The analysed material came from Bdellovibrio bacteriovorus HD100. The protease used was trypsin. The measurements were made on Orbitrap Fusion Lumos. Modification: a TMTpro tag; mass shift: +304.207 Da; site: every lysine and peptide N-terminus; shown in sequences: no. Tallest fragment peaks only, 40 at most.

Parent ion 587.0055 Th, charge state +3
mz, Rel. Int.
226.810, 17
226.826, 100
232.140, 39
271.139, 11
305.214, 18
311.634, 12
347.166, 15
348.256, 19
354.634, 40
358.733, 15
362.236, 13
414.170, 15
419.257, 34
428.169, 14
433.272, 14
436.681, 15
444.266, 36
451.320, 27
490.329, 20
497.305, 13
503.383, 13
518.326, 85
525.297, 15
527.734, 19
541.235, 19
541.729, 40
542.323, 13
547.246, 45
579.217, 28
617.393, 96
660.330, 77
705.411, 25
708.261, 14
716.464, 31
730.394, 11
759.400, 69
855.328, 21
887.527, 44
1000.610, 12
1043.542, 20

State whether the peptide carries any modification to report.
No reportable modification.

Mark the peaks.
232.140 = y2 +GR; 347.166 = y3 +D; 547.246 = y5 +AE; 660.330 = y6 +L; 759.400 = y7 +V; 1043.542 = y10 +NGL; 419.257 = b1 +N; 518.326 = b2 +V; 617.393 = b3 +V; 716.464 = b4 +V; 887.527 = b6 +NG; 1000.610 = b7 +L; 490.329 = a2; 271.139 = internal-VNG; 305.214 = tag ion

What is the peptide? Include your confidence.
* NVVVNGLVLAEDGR (confidence 0.99)

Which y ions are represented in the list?
y2, y3, y5, y6, y7 and y10.

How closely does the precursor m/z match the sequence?
Compared with the calculated m/z (587.0060), the error amounts to -0.8 ppm.

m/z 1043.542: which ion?
The annotation at m/z 1043.542 is y10, which stands for the last 10 residues (NGLVLAEDGR), charge 1+.